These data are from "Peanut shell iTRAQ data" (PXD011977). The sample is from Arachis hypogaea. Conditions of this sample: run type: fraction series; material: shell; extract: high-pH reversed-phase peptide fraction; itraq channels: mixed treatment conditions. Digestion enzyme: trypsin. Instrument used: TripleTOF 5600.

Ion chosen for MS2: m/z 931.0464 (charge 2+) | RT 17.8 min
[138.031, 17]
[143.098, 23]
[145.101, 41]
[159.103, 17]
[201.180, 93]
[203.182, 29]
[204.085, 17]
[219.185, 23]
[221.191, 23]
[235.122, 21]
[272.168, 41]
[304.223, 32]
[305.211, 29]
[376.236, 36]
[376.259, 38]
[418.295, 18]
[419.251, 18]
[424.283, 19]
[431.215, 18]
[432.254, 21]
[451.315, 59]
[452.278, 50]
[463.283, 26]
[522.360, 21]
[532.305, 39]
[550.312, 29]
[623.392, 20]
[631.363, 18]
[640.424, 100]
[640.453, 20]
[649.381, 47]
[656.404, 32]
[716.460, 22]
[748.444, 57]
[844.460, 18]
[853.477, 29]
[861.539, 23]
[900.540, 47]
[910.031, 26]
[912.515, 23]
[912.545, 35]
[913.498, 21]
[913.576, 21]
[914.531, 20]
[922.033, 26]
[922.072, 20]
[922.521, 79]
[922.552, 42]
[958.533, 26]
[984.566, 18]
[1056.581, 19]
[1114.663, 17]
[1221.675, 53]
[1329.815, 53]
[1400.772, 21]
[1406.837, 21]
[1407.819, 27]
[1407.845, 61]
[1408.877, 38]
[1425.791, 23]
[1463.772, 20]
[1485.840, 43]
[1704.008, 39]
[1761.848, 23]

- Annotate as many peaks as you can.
  y2 +PR 272.168
y5 +IVR 640.424
y14 1485.840
b2 +[iTRAQ8plex]-AS 463.283
b3 +S 550.312
b4 +V 649.381
b5 +V 748.444
b6 +I 861.539
b10 1221.675
y5-17 623.392
b3-18 532.305
b4-18 631.363
precursor-18^2 922.033
precursor-17^2 922.521
intact tag 305.211

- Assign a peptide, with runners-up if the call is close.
  [iTRAQ8plex]-ASSVVISGTDIVRPR (confidence 0.99)

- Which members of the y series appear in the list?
  y2, y5 and y14.